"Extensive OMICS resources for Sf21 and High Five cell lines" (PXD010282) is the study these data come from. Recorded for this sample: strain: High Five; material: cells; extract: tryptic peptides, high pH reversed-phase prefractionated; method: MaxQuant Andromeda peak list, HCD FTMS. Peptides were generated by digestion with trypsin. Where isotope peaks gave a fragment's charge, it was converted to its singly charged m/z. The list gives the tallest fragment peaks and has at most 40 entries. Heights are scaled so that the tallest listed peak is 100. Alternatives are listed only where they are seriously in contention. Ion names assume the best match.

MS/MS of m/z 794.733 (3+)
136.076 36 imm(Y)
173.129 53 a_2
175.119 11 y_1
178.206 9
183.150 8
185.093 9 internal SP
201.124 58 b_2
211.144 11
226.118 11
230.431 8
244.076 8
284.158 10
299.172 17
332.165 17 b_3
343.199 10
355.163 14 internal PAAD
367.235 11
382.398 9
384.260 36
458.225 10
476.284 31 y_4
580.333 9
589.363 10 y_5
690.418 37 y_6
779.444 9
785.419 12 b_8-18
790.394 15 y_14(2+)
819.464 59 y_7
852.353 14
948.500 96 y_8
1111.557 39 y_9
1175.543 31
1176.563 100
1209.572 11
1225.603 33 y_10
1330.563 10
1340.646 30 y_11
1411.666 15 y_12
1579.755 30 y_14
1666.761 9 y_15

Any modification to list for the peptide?
Modifications to report: none.

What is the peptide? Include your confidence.
TVMVATISPAADNYEETLSTLR
ID confidence: very strong, 99%
Could also be: -

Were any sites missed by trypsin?
No missed cleavages.

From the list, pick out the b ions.
b2 and b3.